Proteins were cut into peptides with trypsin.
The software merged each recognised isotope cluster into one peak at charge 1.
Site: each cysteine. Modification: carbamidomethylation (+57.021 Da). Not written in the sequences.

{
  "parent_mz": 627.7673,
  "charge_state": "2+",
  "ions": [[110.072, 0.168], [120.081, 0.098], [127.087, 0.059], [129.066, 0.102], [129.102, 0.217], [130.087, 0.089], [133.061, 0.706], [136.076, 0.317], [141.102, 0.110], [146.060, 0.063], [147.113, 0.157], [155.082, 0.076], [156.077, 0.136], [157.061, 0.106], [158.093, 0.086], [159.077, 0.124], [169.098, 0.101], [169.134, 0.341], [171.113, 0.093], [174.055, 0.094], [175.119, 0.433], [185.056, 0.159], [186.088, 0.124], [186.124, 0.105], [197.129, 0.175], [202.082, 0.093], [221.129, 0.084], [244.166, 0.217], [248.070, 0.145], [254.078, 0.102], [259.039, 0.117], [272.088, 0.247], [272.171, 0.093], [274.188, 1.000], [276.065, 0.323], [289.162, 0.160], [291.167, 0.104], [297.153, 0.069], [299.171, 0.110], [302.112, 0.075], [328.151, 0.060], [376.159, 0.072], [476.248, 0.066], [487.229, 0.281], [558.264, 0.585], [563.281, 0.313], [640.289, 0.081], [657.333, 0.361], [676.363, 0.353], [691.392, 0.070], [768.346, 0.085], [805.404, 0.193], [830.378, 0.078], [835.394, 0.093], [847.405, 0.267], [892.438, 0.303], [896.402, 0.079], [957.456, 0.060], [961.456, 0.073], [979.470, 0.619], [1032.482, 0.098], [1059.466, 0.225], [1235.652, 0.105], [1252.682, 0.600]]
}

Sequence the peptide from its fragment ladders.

Precursor m/z 627.7673 at 2+ works out to 1253.520 Da neutral mass.

y series, read from the C-terminus, starting from water plus a proton (19.018):
y1 175.119: +156.101 = R
y2 274.188: +99.069 = V
y4 476.248: +202.060 = a gap, perhaps A + M, or D + S
y5 563.281: +87.033 = S
y6 676.363: +113.082 = L/I
y7 805.404: +129.041 = E
y8 892.438: +87.034 = S
y9 979.470: +87.032 = S
Whole peptide (MH+) minus the last y ion: 275.06 = a gap, perhaps C(+57.02) + D

Reading, N- to C-terminus: (275.06 Da)SSELS(202.060 Da)VR (unresolved stretches are given as masses). Read L as L or I.

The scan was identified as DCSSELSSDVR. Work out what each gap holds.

275.06 = DC(cam) (calculated 275.058)
202.060 = SD (calculated 202.059)
Total: 1253.519 Da calculated, 1253.520 Da from the precursor.

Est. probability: 99%
Peak identities:
y1-NH3: 158.09
y1: 175.12
a2: 248.07
y2: 274.19
b2: 276.07
y4: 476.25
y5: 563.28
y6: 676.36
y7: 805.40
y8: 892.44
y9-H2O: 961.46
y9: 979.47